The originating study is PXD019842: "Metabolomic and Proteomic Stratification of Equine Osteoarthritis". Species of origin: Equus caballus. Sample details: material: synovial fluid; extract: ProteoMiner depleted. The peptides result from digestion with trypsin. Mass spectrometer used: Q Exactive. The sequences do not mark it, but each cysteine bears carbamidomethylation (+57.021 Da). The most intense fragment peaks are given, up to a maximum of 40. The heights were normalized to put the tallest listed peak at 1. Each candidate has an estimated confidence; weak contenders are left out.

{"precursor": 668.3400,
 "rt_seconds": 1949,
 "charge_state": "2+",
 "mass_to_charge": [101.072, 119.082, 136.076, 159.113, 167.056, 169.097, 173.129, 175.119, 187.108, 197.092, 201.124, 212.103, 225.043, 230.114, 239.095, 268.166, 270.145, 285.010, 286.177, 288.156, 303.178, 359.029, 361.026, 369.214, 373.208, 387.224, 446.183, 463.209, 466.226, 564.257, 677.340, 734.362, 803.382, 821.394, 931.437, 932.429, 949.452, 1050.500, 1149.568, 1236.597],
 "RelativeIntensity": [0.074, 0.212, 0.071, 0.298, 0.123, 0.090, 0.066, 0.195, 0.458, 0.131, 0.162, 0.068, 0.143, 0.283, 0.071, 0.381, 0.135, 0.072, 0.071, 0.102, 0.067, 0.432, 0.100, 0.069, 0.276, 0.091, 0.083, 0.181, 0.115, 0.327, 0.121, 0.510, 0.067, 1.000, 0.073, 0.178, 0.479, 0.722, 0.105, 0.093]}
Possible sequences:
  VSVTQSGLTCQR [99%]
Modified residues: only the fixed ones
Theoretical neutral mass: 1334.6612 Da
Mass error: +3.1 ppm
Share of listed intensity explained: 80%
Backbone bonds with an ion: 11 of 11
Measured neutral mass: 1334.665 Da
Stretches of unproven order: none
Labelled peaks: 175.12 -> y1 +R, 303.18 -> y2 +Q, 463.21 -> y3 +C, 564.26 -> y4 +T, 677.34 -> y5 +L, 734.36 -> y6 +G, 821.39 -> y7 +S, 949.45 -> y8 +Q, 1050.50 -> y9 +T, 1149.57 -> y10 +V, 1236.60 -> y11 +S, 187.11 -> b2 +VS, 286.18 -> b3 +V, 387.22 -> b4 +T, 446.18 -> y3-NH3, 803.38 -> y7-H2O, 931.44 -> y8-H2O, 932.43 -> y8-NH3, 466.23 -> y8-H2O^2+, 169.10 -> b2-H2O, 268.17 -> b3-H2O, 369.21 -> b4-H2O, 159.11 -> a2, 173.13 -> internal VT-CO, 201.12 -> internal VT, 212.10 -> internal TQ-H2O, 230.11 -> internal TQ, 270.15 -> internal SVT-H2O, 288.16 -> internal SVT, 101.07 -> immonium Q